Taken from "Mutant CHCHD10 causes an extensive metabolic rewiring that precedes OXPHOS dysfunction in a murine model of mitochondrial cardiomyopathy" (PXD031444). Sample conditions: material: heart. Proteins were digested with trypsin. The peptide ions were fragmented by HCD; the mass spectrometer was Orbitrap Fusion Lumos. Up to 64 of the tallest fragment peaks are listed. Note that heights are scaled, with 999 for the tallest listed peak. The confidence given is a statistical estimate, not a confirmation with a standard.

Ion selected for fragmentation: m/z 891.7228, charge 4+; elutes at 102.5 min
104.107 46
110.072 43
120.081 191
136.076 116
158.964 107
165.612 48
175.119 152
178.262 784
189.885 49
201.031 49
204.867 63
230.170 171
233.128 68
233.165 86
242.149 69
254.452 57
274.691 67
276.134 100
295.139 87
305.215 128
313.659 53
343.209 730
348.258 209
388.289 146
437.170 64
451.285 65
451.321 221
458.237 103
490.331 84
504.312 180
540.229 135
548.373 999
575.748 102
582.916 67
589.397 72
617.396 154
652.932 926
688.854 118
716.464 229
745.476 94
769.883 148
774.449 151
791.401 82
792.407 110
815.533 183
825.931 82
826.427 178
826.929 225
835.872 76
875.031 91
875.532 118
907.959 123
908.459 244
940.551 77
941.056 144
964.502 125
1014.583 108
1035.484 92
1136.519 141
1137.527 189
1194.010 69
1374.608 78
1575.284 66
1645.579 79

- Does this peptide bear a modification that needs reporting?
  Yes, the peptide has a TMTpro tag on the N-terminus, a TMTpro tag on K7 and carbamidomethylation on C15.

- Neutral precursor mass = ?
  Using (m/z − 1.00728) × 4, the mass is 3562.862 Da.

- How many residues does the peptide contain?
  26 residues long.

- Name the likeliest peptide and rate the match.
  (+304.21)-QALVVGK(+304.21)PSPYMFQC(+57.02)ITEDFSVDPAR (near certain)

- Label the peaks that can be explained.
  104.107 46 unknown
110.072 43 unknown
120.081 191 Imm-F
136.076 116 Imm-Y
158.964 107 unknown
165.612 48 unknown
175.119 152 y1
178.262 784 unknown
189.885 49 unknown
201.031 49 unknown
204.867 63 unknown
230.170 171 unknown
233.128 68 unknown
233.165 86 unknown
242.149 69 unknown
254.452 57 unknown
274.691 67 unknown
276.134 100 unknown
295.139 87 unknown
305.215 128 whole tag
313.659 53 unknown
343.209 730 y3
348.258 209 unknown
388.289 146 unknown
437.170 64 unknown
451.285 65 unknown
451.321 221 unknown
458.237 103 y4
490.331 84 unknown
504.312 180 b2
540.229 135 unknown
548.373 999 unknown
575.748 102 unknown
582.916 67 unknown
589.397 72 a3
617.396 154 b3
652.932 926 b7^2
688.854 118 unknown
716.464 229 b4
745.476 94 unknown
769.883 148 unknown
774.449 151 unknown
791.401 82 y7
792.407 110 unknown
815.533 183 b5
825.931 82 unknown
826.427 178 unknown
826.929 225 unknown
835.872 76 unknown
875.031 91 b11^2
875.532 118 b11^2+i
907.959 123 unknown
908.459 244 unknown
940.551 77 b12^2
941.056 144 b12^2+i
964.502 125 unknown
1014.583 108 unknown
1035.484 92 y9
1136.519 141 y10
1137.527 189 y10+i
1194.010 69 unknown
1374.608 78 unknown
1575.284 66 unknown
1645.579 79 unknown

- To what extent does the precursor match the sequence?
  With a calculated m/z of 891.7185, the error comes to +4.8 ppm.

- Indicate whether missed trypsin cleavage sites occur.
  No.

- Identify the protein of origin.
  Chronophin (Pdxp, P60487), residues 203 to 228 (shared; other genes: 1).